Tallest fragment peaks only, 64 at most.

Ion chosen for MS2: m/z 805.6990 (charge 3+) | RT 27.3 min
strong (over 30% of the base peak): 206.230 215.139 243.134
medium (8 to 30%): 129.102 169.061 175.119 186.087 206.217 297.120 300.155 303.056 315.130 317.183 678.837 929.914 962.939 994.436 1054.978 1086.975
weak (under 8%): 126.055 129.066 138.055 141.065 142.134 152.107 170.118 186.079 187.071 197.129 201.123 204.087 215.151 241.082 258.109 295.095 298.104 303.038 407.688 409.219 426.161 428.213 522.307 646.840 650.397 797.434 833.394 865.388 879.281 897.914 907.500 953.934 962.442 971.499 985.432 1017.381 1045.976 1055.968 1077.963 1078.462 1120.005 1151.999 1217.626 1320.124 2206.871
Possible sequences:
1. LEGQEEEEDNRDSSM(ox)KLSFR [almost certain]
Mods: oxidation on M15 | Formula: C97H155N29O41S | Share of listed intensity explained: 68% | Bond coverage: 12 of 19 | Protein's organism: Homo sapiens | Measured neutral mass: 2414.075 Da | Order not fixed by the main ion series: L1-E2, E7-D9, N10-D12, S18-F19
Annotated peaks:
169.061 → int. EG-H2O
175.119 → y1
186.087 → int. GQ
187.071 → int. EG
201.123 → int. LS
215.139 → a2
243.134 → b2
258.109 → int. QE
297.120 → int. EGQ-H2O
300.155 → b3
315.130 → int. EGQ
409.219 → y3
428.213 → b4
522.307 → y4
646.840 → y11-CH4SO^2
650.397 → y5
678.837 → y11^2
797.434 → y6
833.394 → y14-CH4SO^2
865.388 → y14^2
897.914 → y15-CH4SO^2
907.500 → y8-CH4SO
929.914 → y15^2
962.442 → y16-CH4SO^2
962.939 → y16-CH4SO^2 13C
971.499 → y8
985.432 → y16-H2O^2
994.436 → y16^2
1054.978 → y18-CH4SO^2
1077.963 → y18-H2O^2
1078.462 → y18-NH3^2
1086.975 → y18^2

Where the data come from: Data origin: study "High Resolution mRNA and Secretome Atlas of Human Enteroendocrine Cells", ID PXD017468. Source species: Homo sapiens. Conditioned medium collected 24 h after 10 µM forskolin stimulation; 10 kDa filtrate peptides desalted by C18 and SCX STAGE tips; nano-LC on Poroshell C18 (95 min gradient), Orbitrap HF-X, data-dependent top-15 HCD. Experimental condition: material: organoid conditioned medium; treatment: forskolin; dose: 10 µM; time: 24 h secretion after 5 days differentiation; extract: 10 kDa filtrate, endogenous peptides. The sample was digested using trypsin. Acquired with HCD fragmentation.